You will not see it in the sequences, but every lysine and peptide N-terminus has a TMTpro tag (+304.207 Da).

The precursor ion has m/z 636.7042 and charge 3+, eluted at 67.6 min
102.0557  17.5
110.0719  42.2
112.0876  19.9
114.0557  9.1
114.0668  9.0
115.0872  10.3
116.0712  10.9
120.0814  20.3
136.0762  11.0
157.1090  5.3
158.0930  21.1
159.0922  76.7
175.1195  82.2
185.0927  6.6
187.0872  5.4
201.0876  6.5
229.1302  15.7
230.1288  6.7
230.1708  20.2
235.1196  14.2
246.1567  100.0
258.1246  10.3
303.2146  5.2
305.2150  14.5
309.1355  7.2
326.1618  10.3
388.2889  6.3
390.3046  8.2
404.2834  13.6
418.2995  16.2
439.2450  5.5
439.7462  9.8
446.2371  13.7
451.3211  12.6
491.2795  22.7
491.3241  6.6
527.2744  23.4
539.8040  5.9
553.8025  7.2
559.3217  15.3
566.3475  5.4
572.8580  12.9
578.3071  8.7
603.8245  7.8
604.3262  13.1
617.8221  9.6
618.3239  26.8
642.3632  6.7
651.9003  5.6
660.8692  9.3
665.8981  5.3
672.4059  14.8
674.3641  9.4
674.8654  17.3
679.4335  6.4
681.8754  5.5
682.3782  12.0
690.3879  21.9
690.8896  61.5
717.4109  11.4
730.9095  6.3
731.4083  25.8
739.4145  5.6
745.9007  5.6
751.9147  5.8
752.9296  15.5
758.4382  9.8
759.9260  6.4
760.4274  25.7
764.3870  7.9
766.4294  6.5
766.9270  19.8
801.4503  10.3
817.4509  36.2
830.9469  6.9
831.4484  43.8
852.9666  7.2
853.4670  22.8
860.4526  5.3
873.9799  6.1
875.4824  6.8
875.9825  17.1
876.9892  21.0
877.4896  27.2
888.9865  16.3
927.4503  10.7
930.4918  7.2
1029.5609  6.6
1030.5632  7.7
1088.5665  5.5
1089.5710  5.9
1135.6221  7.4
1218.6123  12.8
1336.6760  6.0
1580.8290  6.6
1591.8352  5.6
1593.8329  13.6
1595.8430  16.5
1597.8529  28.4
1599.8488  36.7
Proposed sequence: IMKYWANFAR
Confidence: 0.99
Mass error: +8.9 ppm
Backbone bonds with an ion: 7 of 9
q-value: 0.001
From protein: Pyrethroid hydrolase Ces2e (Ces2e, Q8BK48)
Location: 487-496
Measured neutral mass: 1907.091 Da
Stretches of unproven order: M2-K3, A6-N7
Peak identities: 112.0876: immonium R-NH3, 120.0814: immonium F, 136.0762: immonium Y, 157.1090: y1-H2O, 158.0930: y1-NH3, 159.0922: immonium W, 175.1195: y1, 229.1302: y2-NH3, 246.1567: y2, 305.2150: intact tag, 390.3046: a1, 418.2995: b1, 491.3241: b3++, 572.8580: b4++, 578.3071: y5, 665.8981: b5++, 745.9007: y9++, 758.4382: b7++, 764.3870: y6, 927.4503: y7

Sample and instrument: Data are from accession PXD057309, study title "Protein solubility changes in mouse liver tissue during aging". The sample was prepared from Mus musculus. Sample details: run type: fraction series; material: liver; fraction: 40. The peptides result from digestion with trypsin. Peptides were fragmented with HCD and the spectra were recorded on Orbitrap Exploris 480.